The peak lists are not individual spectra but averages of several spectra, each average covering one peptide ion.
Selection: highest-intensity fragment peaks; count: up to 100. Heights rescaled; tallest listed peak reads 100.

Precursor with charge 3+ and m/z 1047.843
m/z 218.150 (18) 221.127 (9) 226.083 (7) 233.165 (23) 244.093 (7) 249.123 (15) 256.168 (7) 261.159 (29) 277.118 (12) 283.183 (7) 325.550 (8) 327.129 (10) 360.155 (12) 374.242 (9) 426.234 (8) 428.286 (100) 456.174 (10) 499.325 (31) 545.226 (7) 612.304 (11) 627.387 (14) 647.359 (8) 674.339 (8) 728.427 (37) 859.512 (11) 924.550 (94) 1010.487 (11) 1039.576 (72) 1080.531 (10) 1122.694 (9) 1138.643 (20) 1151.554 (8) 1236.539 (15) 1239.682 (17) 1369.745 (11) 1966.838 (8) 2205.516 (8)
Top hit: LFIN(+0.98)GEYTAAAEN(+0.98)ETFETVDPVTQAPLAK (0.90)
Chemical formula: C141H213N31O50
Theoretical neutral mass: 3140.5078 Da
Share of listed intensity explained: 74%
Bond coverage: 12 of 28
Source protein: NADP/NAD-dependent aldehyde dehydrogenase PuuC (puuC, P23883)
Position in protein: 22-50
Organism: Escherichia coli
Fragment ions:
y2	218.15
y4	428.29
y5	499.33
y6	627.39
y7	728.43
y9	924.55
y10	1039.58
y11	1138.64
y12	1239.68
b2	261.16
b3	374.24
b9	1010.49
a2	233.17
internal TF-CO	221.13
internal TF	249.12
internal FE	277.12
internal PVTQ	426.23

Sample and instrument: The sample originates from Escherichia coli. The peptide ions were fragmented by HCD.